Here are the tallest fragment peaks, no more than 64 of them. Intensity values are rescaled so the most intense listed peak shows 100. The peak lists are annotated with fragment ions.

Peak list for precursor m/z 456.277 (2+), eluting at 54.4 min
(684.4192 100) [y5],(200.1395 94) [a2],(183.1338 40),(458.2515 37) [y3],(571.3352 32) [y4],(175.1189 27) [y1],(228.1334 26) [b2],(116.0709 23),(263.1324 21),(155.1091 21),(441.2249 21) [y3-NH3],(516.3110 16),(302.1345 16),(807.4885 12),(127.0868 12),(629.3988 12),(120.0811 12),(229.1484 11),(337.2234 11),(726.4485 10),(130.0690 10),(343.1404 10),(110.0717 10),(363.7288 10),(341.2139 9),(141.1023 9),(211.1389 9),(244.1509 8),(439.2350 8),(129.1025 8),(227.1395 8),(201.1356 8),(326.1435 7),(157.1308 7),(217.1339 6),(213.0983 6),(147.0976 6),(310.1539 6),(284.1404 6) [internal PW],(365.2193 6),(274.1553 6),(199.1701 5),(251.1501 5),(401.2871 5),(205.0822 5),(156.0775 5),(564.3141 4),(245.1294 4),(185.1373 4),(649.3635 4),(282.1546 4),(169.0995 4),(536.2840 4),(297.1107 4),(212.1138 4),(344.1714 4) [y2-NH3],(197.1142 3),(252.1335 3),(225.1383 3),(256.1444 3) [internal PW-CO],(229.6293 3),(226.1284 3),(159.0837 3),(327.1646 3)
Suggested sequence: INLLPWR (prob. 0.85)
Formula: C44H70N12O9; Monoisotopic mass: 910.5389 Da; Intensity explained: 43%; Cleavages seen: 4 of 6; Source protein: Type IV pilus biogenesis protein PilN (L292_3111, S7WRY4); Residues: 4-10; Organism: Acinetobacter junii; Precursor neutral mass: 910.539 Da

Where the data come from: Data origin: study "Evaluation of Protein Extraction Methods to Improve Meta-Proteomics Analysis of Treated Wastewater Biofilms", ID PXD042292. Digestion enzyme: trypsin. The peptides were measured on Q Exactive HF.